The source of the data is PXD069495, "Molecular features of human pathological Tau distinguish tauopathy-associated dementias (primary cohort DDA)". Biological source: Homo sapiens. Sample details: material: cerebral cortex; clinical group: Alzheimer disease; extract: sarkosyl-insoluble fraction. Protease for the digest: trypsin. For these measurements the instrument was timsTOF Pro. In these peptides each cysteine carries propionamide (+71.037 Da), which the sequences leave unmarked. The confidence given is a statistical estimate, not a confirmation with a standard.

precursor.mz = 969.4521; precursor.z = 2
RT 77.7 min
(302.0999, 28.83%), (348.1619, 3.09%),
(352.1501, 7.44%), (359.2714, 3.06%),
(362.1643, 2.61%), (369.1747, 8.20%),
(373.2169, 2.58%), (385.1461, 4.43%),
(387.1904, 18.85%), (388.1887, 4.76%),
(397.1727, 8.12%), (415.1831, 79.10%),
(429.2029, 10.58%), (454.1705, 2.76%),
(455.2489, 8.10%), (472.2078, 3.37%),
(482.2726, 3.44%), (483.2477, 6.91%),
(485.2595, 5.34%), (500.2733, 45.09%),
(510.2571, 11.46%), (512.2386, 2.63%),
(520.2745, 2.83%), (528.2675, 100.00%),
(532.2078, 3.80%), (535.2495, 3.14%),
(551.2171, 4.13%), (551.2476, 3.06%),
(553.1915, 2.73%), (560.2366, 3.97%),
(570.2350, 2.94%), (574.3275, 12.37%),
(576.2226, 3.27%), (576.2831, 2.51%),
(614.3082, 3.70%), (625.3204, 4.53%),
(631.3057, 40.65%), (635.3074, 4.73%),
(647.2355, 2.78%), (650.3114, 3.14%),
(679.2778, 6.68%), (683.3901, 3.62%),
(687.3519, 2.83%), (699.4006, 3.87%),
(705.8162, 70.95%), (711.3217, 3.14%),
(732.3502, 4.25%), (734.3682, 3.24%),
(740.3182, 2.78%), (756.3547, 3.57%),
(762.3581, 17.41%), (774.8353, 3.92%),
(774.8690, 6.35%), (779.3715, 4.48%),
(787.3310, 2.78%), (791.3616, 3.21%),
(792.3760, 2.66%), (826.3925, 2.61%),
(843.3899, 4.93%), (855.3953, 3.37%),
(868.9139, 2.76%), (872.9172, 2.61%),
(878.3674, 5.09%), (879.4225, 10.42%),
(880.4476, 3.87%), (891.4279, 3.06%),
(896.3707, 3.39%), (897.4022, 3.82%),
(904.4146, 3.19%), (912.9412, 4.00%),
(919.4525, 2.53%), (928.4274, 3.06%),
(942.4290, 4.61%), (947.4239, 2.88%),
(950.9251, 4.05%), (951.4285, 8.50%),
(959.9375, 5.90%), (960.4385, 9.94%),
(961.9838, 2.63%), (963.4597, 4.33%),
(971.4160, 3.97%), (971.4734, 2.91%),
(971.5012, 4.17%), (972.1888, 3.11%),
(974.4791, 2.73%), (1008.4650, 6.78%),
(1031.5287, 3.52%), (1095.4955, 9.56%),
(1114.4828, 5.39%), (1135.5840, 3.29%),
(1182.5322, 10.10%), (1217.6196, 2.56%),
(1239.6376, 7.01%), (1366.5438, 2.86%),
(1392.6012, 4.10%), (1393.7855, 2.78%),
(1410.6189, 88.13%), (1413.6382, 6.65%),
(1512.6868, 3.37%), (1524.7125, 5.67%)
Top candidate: N[Deamidated]GEIIPMSSEFTPETER
Confidence: 0.95
Modifications: deamidation on N1
Molecular formula: C82H128N20O32S
Calculated mass: 1936.8724 Da
Precursor error: +8.9 ppm
Bonds covered: 10 of 16
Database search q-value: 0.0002
Measured neutral mass: 1936.890 Da
Residues the ladder does not order: N1-E3, P13-R17
Interpreted peaks: {"b3": 302.10, "a4": 387.19, "b4-18": 397.17, "b4": 415.18, "a5": 500.27, "b5-18": 510.26, "b5": 528.27, "internal PMSSE": 532.21, "b6": 625.32, "y5": 631.31, "internal PMSSEF": 679.28, "y12^2": 705.82, "y6": 732.35, "b7": 756.35, "y13^2": 762.36, "b8": 843.39, "y7": 879.42, "precursor-18^2": 960.44, "y8": 1008.47, "y9": 1095.50, "y10": 1182.53, "y12-18": 1392.60, "y12": 1410.62}